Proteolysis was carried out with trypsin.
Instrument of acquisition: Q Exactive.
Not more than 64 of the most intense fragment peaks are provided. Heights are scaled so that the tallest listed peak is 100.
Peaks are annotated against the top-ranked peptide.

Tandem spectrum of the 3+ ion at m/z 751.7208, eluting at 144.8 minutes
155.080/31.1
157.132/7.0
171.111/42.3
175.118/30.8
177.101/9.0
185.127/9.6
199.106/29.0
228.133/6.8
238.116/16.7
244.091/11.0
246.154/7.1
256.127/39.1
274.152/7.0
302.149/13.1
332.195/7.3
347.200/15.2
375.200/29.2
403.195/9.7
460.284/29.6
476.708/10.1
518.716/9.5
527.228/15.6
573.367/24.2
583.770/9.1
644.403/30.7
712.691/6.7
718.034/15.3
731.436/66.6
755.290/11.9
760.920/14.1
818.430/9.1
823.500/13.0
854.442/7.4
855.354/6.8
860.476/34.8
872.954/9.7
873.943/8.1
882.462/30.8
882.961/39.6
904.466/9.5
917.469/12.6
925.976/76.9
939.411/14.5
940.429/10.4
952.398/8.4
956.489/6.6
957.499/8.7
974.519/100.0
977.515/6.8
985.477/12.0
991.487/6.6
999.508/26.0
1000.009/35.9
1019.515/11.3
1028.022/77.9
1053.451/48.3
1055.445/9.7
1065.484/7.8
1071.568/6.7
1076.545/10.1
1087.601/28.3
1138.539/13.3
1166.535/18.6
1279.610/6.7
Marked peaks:
974.519	y9+
1028.022	y20++
925.976	y18++
731.436	y7+
1053.451	b11+
171.111	a2+
882.961	y17++ isotope
256.127	b3+
1000.009	y19++ isotope
860.476	y8+
155.080	internal PG
175.118	y1+
882.462	y17++
644.403	y6+
460.284	y4+
375.200	a4+
199.106	b2+
1087.601	y10+
999.508	y19++
573.367	y5+
1166.535	b12+
238.116	b3-H2O+
718.034	y21+++
347.200	y3+
939.411	b10+
1138.539	a12+
302.149	internal PGF
917.469	y18-NH3++
755.290	b8+
1019.515	y20-NH3++
244.091	internal NE
1076.545	y21++
403.195	b4+
185.127	internal LA
818.430	y15++
957.499	y9-NH3+
873.943	y17-NH3++
246.154	y2+
157.132	internal LA-CO
228.133	a3+
1279.610	b13+
Match: TPGFSGADLANLLNESAILTAR and a sodium ion in place of a proton (+21.982 Da), position not fixed by the fragments (confidence 90%)